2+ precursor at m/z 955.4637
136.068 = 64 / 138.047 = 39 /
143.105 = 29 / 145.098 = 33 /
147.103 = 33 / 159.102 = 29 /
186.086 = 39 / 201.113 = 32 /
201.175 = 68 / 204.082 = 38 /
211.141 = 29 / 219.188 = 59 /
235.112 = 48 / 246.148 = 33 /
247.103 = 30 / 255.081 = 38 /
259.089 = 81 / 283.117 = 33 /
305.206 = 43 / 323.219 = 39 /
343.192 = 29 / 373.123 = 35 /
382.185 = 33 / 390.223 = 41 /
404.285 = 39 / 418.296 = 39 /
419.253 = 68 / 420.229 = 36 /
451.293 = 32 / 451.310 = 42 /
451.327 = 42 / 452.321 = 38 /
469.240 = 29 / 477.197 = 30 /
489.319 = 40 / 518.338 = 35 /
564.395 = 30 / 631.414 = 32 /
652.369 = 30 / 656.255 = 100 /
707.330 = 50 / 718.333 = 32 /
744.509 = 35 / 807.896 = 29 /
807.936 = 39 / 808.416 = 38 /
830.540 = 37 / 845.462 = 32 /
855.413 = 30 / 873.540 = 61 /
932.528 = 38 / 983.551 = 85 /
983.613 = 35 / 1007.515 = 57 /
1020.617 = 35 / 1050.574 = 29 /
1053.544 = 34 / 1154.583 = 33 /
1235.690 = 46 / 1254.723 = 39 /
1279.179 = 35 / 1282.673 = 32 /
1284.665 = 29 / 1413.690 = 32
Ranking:
1. (itraq8)-NVLLEFYAPWC(cam)GH	50%
Observed mass: 1908.913 Da
Marked peaks:
136.068 = 64 [n/a] / 138.047 = 39 [n/a] /
143.105 = 29 [n/a] / 145.098 = 33 [n/a] /
147.103 = 33 [n/a] / 159.102 = 29 [n/a] /
186.086 = 39 [n/a] / 201.113 = 32 [n/a] /
201.175 = 68 [n/a] / 204.082 = 38 [n/a] /
211.141 = 29 [n/a] / 219.188 = 59 [n/a] /
235.112 = 48 [n/a] / 246.148 = 33 [n/a] /
247.103 = 30 [n/a] / 255.081 = 38 [n/a] /
259.089 = 81 [n/a] / 283.117 = 33 [n/a] /
305.206 = 43 [n/a] / 323.219 = 39 [n/a] /
343.192 = 29 [n/a] / 373.123 = 35 [y3] /
382.185 = 33 [n/a] / 390.223 = 41 [n/a] /
404.285 = 39 [n/a] / 418.296 = 39 [n/a] /
419.253 = 68 [b1] / 420.229 = 36 [n/a] /
451.293 = 32 [n/a] / 451.310 = 42 [n/a] /
451.327 = 42 [n/a] / 452.321 = 38 [n/a] /
469.240 = 29 [n/a] / 477.197 = 30 [n/a] /
489.319 = 40 [n/a] / 518.338 = 35 [n/a] /
564.395 = 30 [n/a] / 631.414 = 32 [b3] /
652.369 = 30 [n/a] / 656.255 = 100 [y5] /
707.330 = 50 [n/a] / 718.333 = 32 [n/a] /
744.509 = 35 [b4] / 807.896 = 29 [n/a] /
807.936 = 39 [n/a] / 808.416 = 38 [n/a] /
830.540 = 37 [n/a] / 845.462 = 32 [n/a] /
855.413 = 30 [n/a] / 873.540 = 61 [b5] /
932.528 = 38 [n/a] / 983.551 = 85 [n/a] /
983.613 = 35 [n/a] / 1007.515 = 57 [n/a] /
1020.617 = 35 [b6] / 1050.574 = 29 [n/a] /
1053.544 = 34 [n/a] / 1154.583 = 33 [n/a] /
1235.690 = 46 [n/a] / 1254.723 = 39 [b8] /
1279.179 = 35 [n/a] / 1282.673 = 32 [n/a] /
1284.665 = 29 [n/a] / 1413.690 = 32 [n/a]

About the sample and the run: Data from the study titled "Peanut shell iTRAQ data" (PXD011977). Species sampled: Arachis hypogaea. Sample details: run type: fraction series; material: shell; extract: high-pH reversed-phase peptide fraction; itraq channels: mixed treatment conditions. Digestion protease: trypsin. The instrument used was TripleTOF 5600.